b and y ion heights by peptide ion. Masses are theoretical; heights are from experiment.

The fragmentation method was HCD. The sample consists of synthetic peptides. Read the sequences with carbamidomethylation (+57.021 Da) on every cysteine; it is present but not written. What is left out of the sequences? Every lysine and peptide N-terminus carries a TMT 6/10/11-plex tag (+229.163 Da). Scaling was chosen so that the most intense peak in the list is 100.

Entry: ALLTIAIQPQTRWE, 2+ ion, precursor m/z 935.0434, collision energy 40
301.207 100 b1
334.140 9 y2
414.291 80 b2
490.241 6 y3
527.375 46 b3
591.289 6 y4
628.423 48 b4
719.347 2 y5
741.507 21 b5
768.477 4 b12++
812.544 39 b6
816.400 22 y6
925.628 10 b7
944.458 5 y7
1053.687 4 b8
1057.542 7 y8
1128.580 15 y9
1241.664 8 y10
1342.711 11 y11
1455.795 5 y12
1568.880 3 y13

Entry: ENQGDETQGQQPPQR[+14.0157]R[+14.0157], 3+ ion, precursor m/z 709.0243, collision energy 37
189.135 69 y1
292.685 2 y4++
341.211 53 y5++
359.213 28 b1
405.241 9 y6++
469.270 4 y7++
473.256 20 b2
497.781 12 y8++
561.810 4 y9++
584.363 5 y4
601.314 29 b3
612.334 37 y10++
658.336 25 b4
676.855 86 y11++
681.415 23 y5
734.369 4 y12++
762.879 15 y13++
773.363 100 b5
809.474 4 y6
826.909 6 y14++
883.930 28 y15++
902.405 73 b6
968.969 18 b15++
1003.453 34 b7
1131.512 18 b8
1188.533 16 b9
1316.592 16 b10
1444.650 15 b11

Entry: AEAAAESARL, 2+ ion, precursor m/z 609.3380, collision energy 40
132.102 4 y1
288.203 9 y2
301.207 41 b1
359.240 8 y3
430.250 53 b2
446.272 53 y4
501.287 49 b3
543.791 31 b9++
572.324 100 b4
575.315 6 y5
643.361 87 b5
646.352 10 y6
717.389 12 y7
772.404 71 b6
788.426 32 y8
859.436 29 b7
917.469 22 y9
930.473 15 b8

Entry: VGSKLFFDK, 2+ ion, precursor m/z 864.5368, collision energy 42
329.239 21 b1
376.276 100 y1
386.260 11 b2
415.779 2 b4++
472.321 2 b5++
473.292 10 b3
491.303 9 y2
545.855 3 b6++
628.394 2 y6++
638.371 12 y3
676.903 2 b8++
700.421 5 y8++
785.440 12 y4
830.550 18 b4
898.524 8 y5
943.634 12 b5
1090.703 8 b6
1237.771 4 b7
1255.781 2 y6
1352.798 12 b8
1399.835 4 y8

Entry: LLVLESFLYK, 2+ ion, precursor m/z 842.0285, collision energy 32
343.254 90 b1
376.276 60 y1
456.338 100 b2
539.339 60 y2
555.407 100 b3
652.423 30 y3
668.491 50 b4
797.533 60 b5
799.492 30 y4
884.565 30 b6
886.524 60 y5
1015.566 50 y6
1031.634 20 b7
1128.650 70 y7
1144.718 30 b8
1227.719 50 y8
1307.781 10 b9
1340.803 40 y9

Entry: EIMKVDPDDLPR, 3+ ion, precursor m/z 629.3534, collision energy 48
175.119 77 y1
193.132 1 y3++
272.172 47 y2
359.213 77 b1
385.256 100 y3
472.297 35 b2
480.801 17 b4++
500.283 39 y4
530.335 3 b5++
587.849 18 b6++
603.337 18 b3
615.310 2 y5
712.362 49 y6
751.402 1 b9++

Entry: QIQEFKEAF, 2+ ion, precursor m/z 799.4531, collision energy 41
166.086 2 y1
358.229 100 b1
471.313 39 b2
599.371 37 b3
616.874 11 b6++
681.395 14 b7++
716.914 5 b8++
723.424 26 y4
728.414 52 b4
870.492 28 y5
875.482 28 b5
999.535 17 y6
1127.593 17 y7
1240.677 16 y8

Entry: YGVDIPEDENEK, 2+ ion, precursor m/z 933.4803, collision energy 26
376.276 15 y1
393.234 16 b1
450.255 5 b2
505.318 3 y2
545.267 1 y7++
549.323 16 b3
619.361 9 y3
664.350 100 b4
748.404 32 y4
777.434 58 b5
863.431 8 y5
992.473 2 y6
1003.530 6 b7
1089.526 74 y7
1118.557 26 b8
1202.610 59 y8
1317.637 13 y9
1361.642 2 b10
1416.706 2 y10
1473.727 10 y11

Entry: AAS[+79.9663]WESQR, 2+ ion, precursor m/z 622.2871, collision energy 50
175.119 100 y1
301.207 66 b1
303.178 15 y2
353.169 2 y5++
372.244 36 b2
390.210 47 y3
519.252 8 y4
705.331 7 y5

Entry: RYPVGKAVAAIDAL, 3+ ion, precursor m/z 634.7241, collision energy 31
193.639 12 b1++
203.139 92 y2
275.171 8 b2++
373.232 4 b4++
386.271 8 b1
580.371 8 b6++
615.890 12 b7++
665.424 25 b8++
700.943 33 b9++
850.517 100 b12++

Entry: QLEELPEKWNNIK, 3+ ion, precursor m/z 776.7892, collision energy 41
358.229 94 b1
359.226 8 y4++
376.276 60 y1
471.313 34 b2
489.360 22 y2
600.355 59 b3
603.403 22 y3
630.895 10 y6++
695.416 1 y7++
713.421 11 b8++
717.446 26 y4
729.398 100 b4
743.943 24 y8++
800.485 5 y9++
806.461 2 b9++
842.482 43 b5
863.482 6 b10++
865.006 3 y10++
903.525 20 y5
920.504 10 b11++
929.527 3 y11++
939.535 3 b6
977.046 2 b12++
986.069 3 y12++
1068.578 11 b7
1260.783 3 y6
1389.825 1 y7
1486.878 7 y8
1599.962 1 y9

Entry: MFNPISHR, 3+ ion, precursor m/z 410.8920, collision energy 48
156.593 3 y2++
175.119 73 y1
312.178 10 y2
361.211 100 b1
399.210 48 y3
508.279 38 b2
512.294 11 y4
609.347 4 y5
622.322 21 b3

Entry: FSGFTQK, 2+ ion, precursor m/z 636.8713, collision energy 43
376.276 100 y1
377.239 82 b1
464.271 45 b2
504.334 48 y2
521.292 59 b3
605.382 49 y3
668.361 50 b4
752.450 14 y4
769.408 26 b5
809.472 22 y5
896.504 43 y6